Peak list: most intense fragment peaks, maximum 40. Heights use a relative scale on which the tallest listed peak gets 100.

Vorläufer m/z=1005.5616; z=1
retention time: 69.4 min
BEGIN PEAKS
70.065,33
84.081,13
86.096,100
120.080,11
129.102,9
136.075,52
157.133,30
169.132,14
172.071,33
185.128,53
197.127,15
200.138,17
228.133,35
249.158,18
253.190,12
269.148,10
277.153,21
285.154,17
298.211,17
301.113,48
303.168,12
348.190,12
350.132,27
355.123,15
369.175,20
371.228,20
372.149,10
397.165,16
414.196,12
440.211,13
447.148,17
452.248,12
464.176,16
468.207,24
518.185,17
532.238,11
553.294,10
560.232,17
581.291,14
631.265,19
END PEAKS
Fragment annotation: b2 = 185.128; b3 = 298.211; b5-NH3 = 452.248; b6-NH3 = 581.291; a2 = 157.133; int(LNG) = 285.154; int(NGE) = 301.113; int(GEY) = 350.132; int(LNGE) = 414.196; int(NGEY) = 464.176; imm(L/I) = 86.096; imm(Y) = 136.075
Ranked matches: {"ALLNGEYLL": 0.85, "something unlisted": 0.15}
Modifications: none
Molecular formula: C47H76N10O14
Theoretical neutral mass: 1004.5542 Da
Error: +0.1 ppm
Matched intensity: 46%
Bonds covered: 2 of 8
From protein: WD repeat-containing protein 18 (WDR18, Q9BV38)

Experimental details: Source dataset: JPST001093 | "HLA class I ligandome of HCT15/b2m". The biological material was derived from Homo sapiens. Immunopeptidomics study profiling the HLA class I ligandome (peptides presented by HLA class I) of the colorectal cancer cell line HCT15 carrying beta-2-microglobulin (HCT15/b2m). HLA class I complexes were immunoprecipitated with the W6/32 antibody and the eluted peptides analysed by LC-MS/MS; a single run is deposited. HLA class I complexes immunoprecipitated from cells with W6/32 antibody; bound peptides eluted and analysed by LC-MS/MS on a Q Exactive. Digestion enzyme: none used. Source instrument: Q Exactive.